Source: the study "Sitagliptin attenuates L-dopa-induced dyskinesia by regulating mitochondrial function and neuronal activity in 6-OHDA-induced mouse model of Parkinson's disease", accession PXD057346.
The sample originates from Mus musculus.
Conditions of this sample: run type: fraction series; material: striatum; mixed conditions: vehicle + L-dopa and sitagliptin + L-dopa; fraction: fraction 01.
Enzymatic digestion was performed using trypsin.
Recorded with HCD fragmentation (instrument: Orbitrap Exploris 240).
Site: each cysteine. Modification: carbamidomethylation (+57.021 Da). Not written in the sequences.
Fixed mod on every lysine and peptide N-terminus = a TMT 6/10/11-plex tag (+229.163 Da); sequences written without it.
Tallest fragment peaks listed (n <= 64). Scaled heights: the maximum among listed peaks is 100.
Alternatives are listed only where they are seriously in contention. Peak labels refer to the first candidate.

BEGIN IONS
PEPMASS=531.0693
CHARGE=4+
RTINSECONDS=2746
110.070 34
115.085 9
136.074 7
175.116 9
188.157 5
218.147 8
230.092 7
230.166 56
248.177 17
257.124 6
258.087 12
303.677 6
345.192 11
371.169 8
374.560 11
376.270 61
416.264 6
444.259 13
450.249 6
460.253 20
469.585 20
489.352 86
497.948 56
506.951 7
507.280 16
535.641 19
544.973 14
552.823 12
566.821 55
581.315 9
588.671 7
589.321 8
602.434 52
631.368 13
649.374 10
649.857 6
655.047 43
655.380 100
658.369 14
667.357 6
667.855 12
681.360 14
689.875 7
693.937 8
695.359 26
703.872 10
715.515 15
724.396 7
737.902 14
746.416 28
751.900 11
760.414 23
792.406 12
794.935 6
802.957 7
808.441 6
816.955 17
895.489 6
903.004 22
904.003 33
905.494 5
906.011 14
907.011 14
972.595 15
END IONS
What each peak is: y1 = 376.270, y2 = 489.352, y3 = 602.434, y4 = 715.515, y6 = 972.595, y8++ = 693.937, b2 = 450.249, b3++ = 303.677, b5 = 792.406, b8++ = 703.872, b8+++ = 469.585, b9++ = 760.414, b9+++ = 507.280, b10++ = 816.955, b10+++ = 544.973, b3-NH3 = 589.321, b6-NH3++ = 566.821, b8-NH3++ = 695.359, b9-NH3++ = 751.900, b10-NH3++ = 808.441, internal-PCI = 371.169, immonium Y = 136.074, cleaved tag = 230.166
Proposed peptide: GYREGKPCIIIK
Chance of being right: 0.99
Modified residues: only the fixed ones
Formula: C88[13C]12H168N21[15N]3O23S
Calculated monoisotopic mass: 2120.2749 Da
Share of listed intensity explained: 45%
Backbone bonds with an ion: 9 of 11
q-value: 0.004
Protein match: Sodium/potassium-transporting ATPase subunit beta-1 (Atp1b1, P14094)
Protein positions: 168-179
Organism: Mus musculus
Observed mass: 2120.248 Da
Termini: one end was not made by the enzyme
Residues the ladder does not order: G1-Y2, P7-C8